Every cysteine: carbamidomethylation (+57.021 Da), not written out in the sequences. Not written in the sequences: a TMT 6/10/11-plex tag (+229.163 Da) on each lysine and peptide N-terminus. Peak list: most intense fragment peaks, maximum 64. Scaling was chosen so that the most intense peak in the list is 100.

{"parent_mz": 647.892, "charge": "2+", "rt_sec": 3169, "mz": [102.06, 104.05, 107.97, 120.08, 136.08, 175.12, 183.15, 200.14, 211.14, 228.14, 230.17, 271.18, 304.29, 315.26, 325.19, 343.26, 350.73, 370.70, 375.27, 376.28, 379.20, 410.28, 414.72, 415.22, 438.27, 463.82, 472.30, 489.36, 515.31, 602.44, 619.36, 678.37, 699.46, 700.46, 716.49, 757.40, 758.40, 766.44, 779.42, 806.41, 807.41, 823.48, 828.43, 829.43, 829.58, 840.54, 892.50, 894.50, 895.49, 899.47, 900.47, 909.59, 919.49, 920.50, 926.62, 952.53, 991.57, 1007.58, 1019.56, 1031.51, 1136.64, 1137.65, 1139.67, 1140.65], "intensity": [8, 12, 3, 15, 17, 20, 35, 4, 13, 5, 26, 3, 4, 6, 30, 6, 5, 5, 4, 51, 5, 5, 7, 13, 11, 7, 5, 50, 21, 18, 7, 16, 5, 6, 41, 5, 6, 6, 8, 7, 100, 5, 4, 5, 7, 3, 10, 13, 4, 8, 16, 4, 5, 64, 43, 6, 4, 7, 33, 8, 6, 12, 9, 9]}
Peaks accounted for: y1 175.12 | y6 823.48 | y7 952.53 | b1 343.26 | b2 472.30 | b3 619.36 | b4 766.44 | b5 894.50 | b6 1007.58 | y2-NH3 271.18 | a1 315.26 | immonium E 102.06 | immonium F 120.08 | tag ion 230.17
Putative peptide: IEFFQLLR - 90%
Taxon: Rattus norvegicus | Observed mass: 1293.769 Da

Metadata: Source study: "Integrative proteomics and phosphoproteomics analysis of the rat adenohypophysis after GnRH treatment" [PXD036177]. The sample originates from Rattus norvegicus. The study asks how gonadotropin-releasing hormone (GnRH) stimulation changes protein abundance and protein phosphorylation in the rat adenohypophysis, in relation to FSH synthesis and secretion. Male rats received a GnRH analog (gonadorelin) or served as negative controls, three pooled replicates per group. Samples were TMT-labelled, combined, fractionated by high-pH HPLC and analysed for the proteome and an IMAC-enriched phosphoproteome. The sample: material: adenohypophysis; multiplexed conditions: negative control and GnRH (gonadorelin) treated. Proteins were subjected to digestion with trypsin. How were the spectra acquired? On Q Exactive HF, using HCD.